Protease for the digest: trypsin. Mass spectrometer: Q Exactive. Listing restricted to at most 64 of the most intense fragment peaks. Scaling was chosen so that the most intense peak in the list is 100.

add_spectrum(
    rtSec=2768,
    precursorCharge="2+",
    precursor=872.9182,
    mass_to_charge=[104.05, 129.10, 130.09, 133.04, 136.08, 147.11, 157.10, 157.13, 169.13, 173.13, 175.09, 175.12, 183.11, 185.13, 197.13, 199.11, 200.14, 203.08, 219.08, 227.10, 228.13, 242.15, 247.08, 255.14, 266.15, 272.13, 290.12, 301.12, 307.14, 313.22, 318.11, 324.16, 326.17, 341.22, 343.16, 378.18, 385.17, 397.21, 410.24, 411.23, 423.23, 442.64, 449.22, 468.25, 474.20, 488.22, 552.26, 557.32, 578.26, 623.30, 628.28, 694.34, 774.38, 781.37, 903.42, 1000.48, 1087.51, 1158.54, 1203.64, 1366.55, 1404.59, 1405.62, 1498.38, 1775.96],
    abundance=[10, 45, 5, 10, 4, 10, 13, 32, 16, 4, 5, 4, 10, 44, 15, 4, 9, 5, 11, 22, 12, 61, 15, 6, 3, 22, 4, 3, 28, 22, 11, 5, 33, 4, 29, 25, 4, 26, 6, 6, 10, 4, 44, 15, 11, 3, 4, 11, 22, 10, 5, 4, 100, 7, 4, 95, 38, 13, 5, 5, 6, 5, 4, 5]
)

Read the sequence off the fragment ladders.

A neutral mass of 1743.822 Da follows from the precursor at m/z 872.9182 with charge 2+.

y series from the C-terminal end, starting value H2O + H+ (19.018):
y1 147.11: +128.09 = K
y2 307.14: +160.03 = C(+57.02)
y3 378.18: +71.04 = A
y4 449.22: +71.04 = A
y5 578.26: +129.04 = E
y7 774.38: +196.12 = a mass that would fit P + V
y8 903.42: +129.04 = E
y9 1000.48: +97.06 = P
y10 1087.51: +87.03 = S
y11 1158.54: +71.03 = A
Remainder from the last y ion to MH+: 586.29 = an open gap

b ladder (N-terminus first), start = proton (1.007):
b2 185.13: +184.12 = a mass that would fit A + L/I
b3 242.15: +57.02 = G
b4 341.22: +99.07 = V

From b 341.22, y 1158.54 and the neutral mass: 246.08 = a mass that would fit D + M

The steps fix (184.12 Da)GV(246.08 Da)ASPE(196.12 Da)EAAC(+57.02)K, where a mass stands for residues that they leave open.

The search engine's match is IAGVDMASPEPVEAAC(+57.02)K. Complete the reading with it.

IA accounts for the 184.12 gap (calc. 184.121).
DM accounts for the 246.08 gap (calc. 246.067).
PV accounts for the 196.12 gap (calc. 196.121).
Calculated mass 1743.817 Da; observed 1743.822 Da.

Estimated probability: 99%
Peaks accounted for:
104.05 → imm. M
129.10 → y1-H2O
130.09 → y1-NH3
133.04 → imm. C(cam)
147.11 → y1
157.10 → internal GV
157.13 → a2
169.13 → internal PV-CO
175.09 → internal MA-CO
185.13 → b2
197.13 → internal PV
199.11 → internal PE-CO
203.08 → internal MA
219.08 → internal DM-CO
227.10 → internal PE
228.13 → internal AGV
242.15 → b3
247.08 → internal DM
272.13 → internal GVD
290.12 → y2-NH3
307.14 → y2
313.22 → a4
318.11 → internal DMA
324.16 → internal PEP
326.17 → internal EPV
341.22 → b4
343.16 → internal AGVD
378.18 → y3
385.17 → internal ASPE
397.21 → internal PVEA
423.23 → internal PEPV
449.22 → y4
468.25 → internal PVEAA
552.26 → internal PEPVE
578.26 → y5
623.30 → internal PEPVEA
628.28 → internal PVEAAC(+57.02)
774.38 → y7
903.42 → y8
1000.48 → y9
1087.51 → y10
1158.54 → y11